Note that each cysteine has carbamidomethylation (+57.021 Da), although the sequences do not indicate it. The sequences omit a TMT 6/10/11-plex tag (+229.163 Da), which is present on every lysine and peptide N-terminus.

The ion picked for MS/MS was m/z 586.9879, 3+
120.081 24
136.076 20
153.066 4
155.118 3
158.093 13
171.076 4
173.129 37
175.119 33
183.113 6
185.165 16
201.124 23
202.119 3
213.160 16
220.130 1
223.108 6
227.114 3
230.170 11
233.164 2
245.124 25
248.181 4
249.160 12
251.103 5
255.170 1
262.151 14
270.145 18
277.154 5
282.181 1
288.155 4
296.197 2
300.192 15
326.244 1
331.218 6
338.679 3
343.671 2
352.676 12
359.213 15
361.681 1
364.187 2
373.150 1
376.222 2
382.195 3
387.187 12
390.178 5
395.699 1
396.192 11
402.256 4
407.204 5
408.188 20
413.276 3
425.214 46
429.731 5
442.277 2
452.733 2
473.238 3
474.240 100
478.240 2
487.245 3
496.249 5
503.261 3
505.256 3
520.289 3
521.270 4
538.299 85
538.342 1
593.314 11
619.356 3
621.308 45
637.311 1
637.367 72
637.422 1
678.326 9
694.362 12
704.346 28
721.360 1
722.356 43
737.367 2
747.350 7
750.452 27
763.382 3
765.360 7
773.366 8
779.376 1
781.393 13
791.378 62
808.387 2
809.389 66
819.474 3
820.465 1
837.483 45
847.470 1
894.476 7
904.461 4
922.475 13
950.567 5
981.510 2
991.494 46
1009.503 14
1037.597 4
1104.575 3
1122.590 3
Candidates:
1. EDFTSLSLVLYSR: 99%
Molecular formula: C77[13C]4H128N17[15N]O25; Calculated mass: 1757.9403 Da; Error: +0.9 ppm; Explained intensity: 88%; Cleavages seen: 12 of 12; Source protein: Vitamin D-binding protein (GC, P02774); Location: 38-50; Measured neutral mass: 1757.942 Da; Order not shown by the fragments: none
Fragment ions: 120.08: Imm-F; 136.08: Imm-Y; 158.09: y1-NH3; 173.13: int SL-CO; 175.12: y1; 183.11: int SL-H2O; 185.17: int LV-CO; 201.12: int SL; 213.16: int LV; 223.11: int YS-CO; 230.17: tag ion; 245.12: y2-NH3; 249.16: int LY-CO; 251.10: int YS; 262.15: y2; 270.15: int SLS-H2O; 277.15: int LY; 282.18: int SLV-H2O; 288.16: int SLS; 300.19: int SLV; 326.24: int LVL; 331.22: a1; 359.21: b1; 364.19: int LYS; 376.22: int VLY; 407.20: y3-H2O; 408.19: y3-NH3; 413.28: int LSLV; 425.21: y3; 474.24: b2; 520.29: y4-H2O; 521.27: y4-NH3; 538.30: y4; 593.31: a3; 619.36: y5-H2O; 621.31: b3; 637.37: y5; 694.36: a4; 704.35: b4-H2O; 722.36: b4; 750.45: y6; 781.39: a5; 791.38: b5-H2O; 809.39: b5; 819.47: y7-H2O; 820.47: y7-NH3; 837.48: y7; 894.48: a6; 904.46: b6-H2O; 922.48: b6; 950.57: y8; 981.51: a7; 991.49: b7-H2O; 1009.50: b7; 1037.60: y9; 1104.58: b8-H2O; 1122.59: b8

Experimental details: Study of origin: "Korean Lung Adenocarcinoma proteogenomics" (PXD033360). Source organism: Homo sapiens. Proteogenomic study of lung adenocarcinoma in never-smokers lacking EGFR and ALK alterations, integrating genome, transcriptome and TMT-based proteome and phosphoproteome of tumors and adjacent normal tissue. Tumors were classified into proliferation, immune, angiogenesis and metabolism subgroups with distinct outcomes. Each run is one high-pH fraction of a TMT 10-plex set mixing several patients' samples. Enzyme used for proteolysis: trypsin. Acquisition details: instrument Q Exactive, fragmentation HCD.